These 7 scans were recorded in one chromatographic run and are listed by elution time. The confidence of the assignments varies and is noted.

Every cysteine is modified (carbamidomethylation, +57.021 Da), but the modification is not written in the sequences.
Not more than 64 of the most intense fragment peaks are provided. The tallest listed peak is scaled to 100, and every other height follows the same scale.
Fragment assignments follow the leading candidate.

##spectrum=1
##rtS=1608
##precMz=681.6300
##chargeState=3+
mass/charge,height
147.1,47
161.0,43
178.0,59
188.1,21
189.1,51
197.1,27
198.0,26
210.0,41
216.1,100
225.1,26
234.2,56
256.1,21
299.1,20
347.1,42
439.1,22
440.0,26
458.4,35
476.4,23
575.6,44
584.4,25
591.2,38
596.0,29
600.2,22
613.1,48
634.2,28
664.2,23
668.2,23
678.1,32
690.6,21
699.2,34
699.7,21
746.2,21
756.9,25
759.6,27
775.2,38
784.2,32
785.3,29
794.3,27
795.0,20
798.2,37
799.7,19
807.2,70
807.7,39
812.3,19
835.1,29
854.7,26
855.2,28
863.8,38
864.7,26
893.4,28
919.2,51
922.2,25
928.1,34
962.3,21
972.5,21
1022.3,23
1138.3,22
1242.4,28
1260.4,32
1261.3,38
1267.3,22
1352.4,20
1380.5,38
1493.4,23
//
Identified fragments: 807.2 y14++, 234.2 y2+, 189.1 b2+, 147.1 y1+, 575.6 b10++, 161.0 a2+, 347.1 y3+, 863.8 y15++, 591.2 y5+, 775.2 b14-H2O++ or y7-NH3+, 699.2 y12++, 928.1 y16++, 784.2 b14++, 678.1 y6+, 1260.4 y11+, 893.4 y8+, 1242.4 y11-H2O+, 854.7 y15-H2O++, 756.9 y13++, 1022.3 y9+, 476.4 y4+, 962.3 y17-H2O++, 299.1 b3-H2O+
What it could be:
  TSQLTDHSEETNSDELSK, carrying a sodium ion in place of a proton (+21.982 Da) at an undetermined site - 0.90
Precursor neutral mass: 2041.868 Da

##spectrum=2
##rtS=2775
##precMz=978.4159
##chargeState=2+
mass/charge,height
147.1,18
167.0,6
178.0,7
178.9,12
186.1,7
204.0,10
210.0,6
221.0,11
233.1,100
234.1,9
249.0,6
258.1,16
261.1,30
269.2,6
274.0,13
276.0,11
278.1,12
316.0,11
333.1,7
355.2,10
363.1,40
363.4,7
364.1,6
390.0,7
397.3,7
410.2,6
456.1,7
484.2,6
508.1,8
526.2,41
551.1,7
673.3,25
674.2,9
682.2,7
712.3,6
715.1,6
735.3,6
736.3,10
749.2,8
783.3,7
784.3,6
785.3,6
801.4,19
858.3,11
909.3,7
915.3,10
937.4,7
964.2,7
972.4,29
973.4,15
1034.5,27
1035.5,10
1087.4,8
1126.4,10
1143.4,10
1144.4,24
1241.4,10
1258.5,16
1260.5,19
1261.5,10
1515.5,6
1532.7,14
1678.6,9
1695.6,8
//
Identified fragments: 233.1 a2+, 526.2 y4+, 363.1 y3+, 261.1 b2+, 972.4 y8+, 673.3 y5+, 1144.4 y10+, 801.4 y6+, 147.1 y1+, 258.1 y2-H2O+, 1258.5 y11+, 973.4 y8+ iso1, 1532.7 y14+, 276.0 y2+, 1126.4 y10-H2O+, 915.3 y7+, 674.2 y5+ iso1, 1678.6 y15-NH3+, 1695.6 y15+, 1087.4 y9+, 783.3 y6-H2O+, 1515.5 y14-NH3+
What it could be:
  FIYGGCNGN(+0.98)GNQFYSEK - 0.85
  FIYGGCNGNGN(+0.98)QFYSEK - 0.10
Too few site-determining ions to place the modification firmly.
Modifications: deamidation on N9; Theoretical neutral mass: 1954.8156 Da; Bonds covered: 13 of 16; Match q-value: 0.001; Precursor neutral mass: 1954.817 Da

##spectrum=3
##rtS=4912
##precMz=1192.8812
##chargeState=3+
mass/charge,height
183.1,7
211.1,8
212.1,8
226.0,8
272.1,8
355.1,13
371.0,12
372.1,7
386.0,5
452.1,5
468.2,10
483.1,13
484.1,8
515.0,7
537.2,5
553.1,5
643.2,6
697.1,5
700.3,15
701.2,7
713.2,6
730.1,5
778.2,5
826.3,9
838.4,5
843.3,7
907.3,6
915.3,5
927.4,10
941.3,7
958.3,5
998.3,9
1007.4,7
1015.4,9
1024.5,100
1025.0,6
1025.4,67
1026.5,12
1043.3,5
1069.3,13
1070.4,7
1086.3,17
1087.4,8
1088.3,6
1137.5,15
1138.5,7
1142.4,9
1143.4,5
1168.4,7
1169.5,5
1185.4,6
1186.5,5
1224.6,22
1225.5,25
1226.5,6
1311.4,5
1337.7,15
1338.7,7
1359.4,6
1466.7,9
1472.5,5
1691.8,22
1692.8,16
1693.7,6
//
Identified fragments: 1024.5 y9+, 1225.5 b11-NH3+, 1691.8 y15+, 1224.6 y11+, 1086.3 b9+, 1692.8 y15+ iso1, 700.3 y6+, 1337.7 y12+, 1137.5 y10+, 1069.3 b9-NH3+, 483.1 y4+, 927.4 y8+, 1015.4 b8+, 998.3 b8-NH3+, 826.3 b6-NH3+, 1466.7 y13+, 1087.4 b9+ iso1, 272.1 y2+, 1007.4 y9-NH3+, 1338.7 y12+ iso1, 1138.5 y10+ iso1, 1070.4 b9-NH3+ iso1, 843.3 b6+, 701.2 y6+ iso1, 941.3 b7-NH3+, 643.2 y5+, 713.2 b5-NH3+, 1185.4 b10+, 1226.5 b11-NH3+ iso1, 452.1 b3-NH3+, 1186.5 b10+ iso1, 958.3 b7+, 553.1 b4-NH3+, 730.1 b5+, 386.0 y3+
What it could be:
  (+43.01)-HQCTCIDGAVGCIPLCPQELSLPNLGCPNPR - 0.90
Modifications: carbamylation on the N-terminus; Theoretical neutral mass: 3575.6200 Da; Bonds covered: 18 of 30; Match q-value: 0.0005; Precursor neutral mass: 3575.622 Da

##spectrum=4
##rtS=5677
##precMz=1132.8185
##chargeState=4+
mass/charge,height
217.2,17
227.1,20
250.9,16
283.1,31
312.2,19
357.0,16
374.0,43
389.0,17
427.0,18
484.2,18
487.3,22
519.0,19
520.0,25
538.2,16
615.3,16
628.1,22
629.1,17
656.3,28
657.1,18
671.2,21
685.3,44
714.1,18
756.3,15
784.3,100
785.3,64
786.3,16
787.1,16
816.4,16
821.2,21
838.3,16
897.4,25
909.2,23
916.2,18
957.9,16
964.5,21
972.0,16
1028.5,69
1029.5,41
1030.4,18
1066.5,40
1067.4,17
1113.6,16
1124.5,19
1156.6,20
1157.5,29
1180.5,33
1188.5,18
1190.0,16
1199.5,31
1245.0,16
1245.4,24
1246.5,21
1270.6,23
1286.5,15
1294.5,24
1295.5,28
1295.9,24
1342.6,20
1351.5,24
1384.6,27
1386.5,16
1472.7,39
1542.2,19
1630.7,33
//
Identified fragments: 784.3 b7+, 1028.5 y8+, 785.3 b7+ iso1, 685.3 b6+, 1029.5 y8+ iso1, 1066.5 b10+, 1472.7 y37+++, 1630.7 y13+, 656.3 b12++, 1384.6 y11+, 1351.5 y22++, 1294.5 y21++, 1270.6 y10+, 1156.6 y9+, 312.2 y2+, 1188.5 y19++, 1067.4 b10+ iso1, 1190.0 b21++, 538.2 b5+, 1245.0 y20++, 756.3 a7+
What it could be:
  LHTDAFVPGQPFELQFLVLEN(-17.03)EYQVFVNNKPICQFAHR - 0.35
  LHTDAFVPGQPFELQFLVLENEYQ(-17.03)VFVNNKPICQFAHR - 0.30
Too few site-determining ions to place the modification firmly.
Precursor neutral mass: 4527.245 Da

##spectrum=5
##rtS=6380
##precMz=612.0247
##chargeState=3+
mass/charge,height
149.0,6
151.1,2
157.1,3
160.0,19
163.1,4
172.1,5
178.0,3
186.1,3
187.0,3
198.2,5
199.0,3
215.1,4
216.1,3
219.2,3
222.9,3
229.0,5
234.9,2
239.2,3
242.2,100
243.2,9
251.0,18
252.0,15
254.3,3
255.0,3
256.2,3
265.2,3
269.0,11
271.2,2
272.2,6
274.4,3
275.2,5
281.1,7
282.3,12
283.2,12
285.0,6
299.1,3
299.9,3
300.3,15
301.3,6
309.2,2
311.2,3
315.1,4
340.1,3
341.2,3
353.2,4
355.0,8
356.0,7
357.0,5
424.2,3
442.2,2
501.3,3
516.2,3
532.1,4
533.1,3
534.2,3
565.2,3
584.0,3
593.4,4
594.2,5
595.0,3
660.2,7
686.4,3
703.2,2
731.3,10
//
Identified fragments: no assignments
What it could be: none found
Precursor neutral mass: 1833.052 Da

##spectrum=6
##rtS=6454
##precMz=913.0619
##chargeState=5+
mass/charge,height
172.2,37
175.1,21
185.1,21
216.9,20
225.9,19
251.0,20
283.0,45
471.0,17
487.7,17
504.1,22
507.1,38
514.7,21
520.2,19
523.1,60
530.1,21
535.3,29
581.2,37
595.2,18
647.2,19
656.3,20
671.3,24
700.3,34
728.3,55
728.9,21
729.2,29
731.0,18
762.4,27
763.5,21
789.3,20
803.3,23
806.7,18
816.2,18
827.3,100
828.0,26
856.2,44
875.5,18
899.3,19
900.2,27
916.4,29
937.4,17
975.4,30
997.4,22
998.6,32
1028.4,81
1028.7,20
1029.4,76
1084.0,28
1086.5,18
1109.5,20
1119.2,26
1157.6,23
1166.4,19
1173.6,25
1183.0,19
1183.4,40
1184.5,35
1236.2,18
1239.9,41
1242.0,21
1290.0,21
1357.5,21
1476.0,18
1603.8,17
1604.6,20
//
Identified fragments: no assignments
What it could be: unidentified
Precursor neutral mass: 4560.273 Da

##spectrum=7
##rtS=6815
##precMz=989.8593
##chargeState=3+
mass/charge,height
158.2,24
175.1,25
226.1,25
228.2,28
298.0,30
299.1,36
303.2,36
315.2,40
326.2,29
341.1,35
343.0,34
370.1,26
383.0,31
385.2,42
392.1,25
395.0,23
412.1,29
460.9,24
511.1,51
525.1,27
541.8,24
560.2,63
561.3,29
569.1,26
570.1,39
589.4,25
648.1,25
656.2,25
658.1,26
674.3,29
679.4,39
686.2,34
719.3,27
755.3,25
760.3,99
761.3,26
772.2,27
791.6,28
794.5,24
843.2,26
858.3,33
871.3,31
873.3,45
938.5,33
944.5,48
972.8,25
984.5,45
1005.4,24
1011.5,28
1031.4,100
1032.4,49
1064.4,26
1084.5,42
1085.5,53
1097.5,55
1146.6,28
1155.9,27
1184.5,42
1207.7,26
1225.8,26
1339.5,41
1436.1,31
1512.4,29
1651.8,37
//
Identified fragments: no assignments
What it could be: no peptide assigned
Precursor neutral mass: 2966.556 Da

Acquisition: Peptides were produced with trypsin as the protease. Fragment ions were generated by HCD. Fragment masses are of low resolution, good to about 0.5 m/z.